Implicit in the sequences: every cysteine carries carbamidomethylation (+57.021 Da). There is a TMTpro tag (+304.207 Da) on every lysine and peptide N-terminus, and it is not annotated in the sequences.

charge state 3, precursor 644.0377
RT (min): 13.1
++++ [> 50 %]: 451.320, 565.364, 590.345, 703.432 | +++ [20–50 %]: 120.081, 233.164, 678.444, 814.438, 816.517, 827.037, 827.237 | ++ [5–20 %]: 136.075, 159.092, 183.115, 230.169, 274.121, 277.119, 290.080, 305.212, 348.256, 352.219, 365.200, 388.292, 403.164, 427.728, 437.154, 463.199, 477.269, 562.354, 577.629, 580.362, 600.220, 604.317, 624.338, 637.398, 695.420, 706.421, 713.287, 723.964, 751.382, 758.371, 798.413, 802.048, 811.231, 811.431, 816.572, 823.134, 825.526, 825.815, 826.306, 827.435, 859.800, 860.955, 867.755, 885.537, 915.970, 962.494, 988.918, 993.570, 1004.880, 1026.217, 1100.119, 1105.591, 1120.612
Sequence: DGIILCEFINK
Match confidence: 99%
Mods: only the fixed ones
Chemical formula: C75[13C]14H146N16[15N]4O24S
Matched intensity: 45%
Backbone bonds with an ion: 7 of 10
Source protein: Calponin-1 (CNN1, P51911)
Location: 56-66
Protein's organism: Homo sapiens
Observed mass: 1929.091 Da
Order not shown by the fragments: D1-I3, C6-E7
Ion assignments: imm. F (120.081) | int(LC) (274.121) | int(EF) (277.119) | int(CE) (290.080) | int(LCE) (403.164) | y(1) (451.320) | a(3) (562.354) | y(2) (565.364) | b(3) (590.345) | y(3) (678.444) | b(4) (703.432) | b(5) (816.517) | b(7) (1105.591)

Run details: In terms of species, the sample is from Homo sapiens. Sample details: run type: fraction series; material: spinal cord tissue; extract: high-pH reversed-phase peptide fraction; fraction: 05. Enzymatic digestion was performed using trypsin. The mass spectrometer used was Orbitrap Astral, with HCD as the fragmentation method.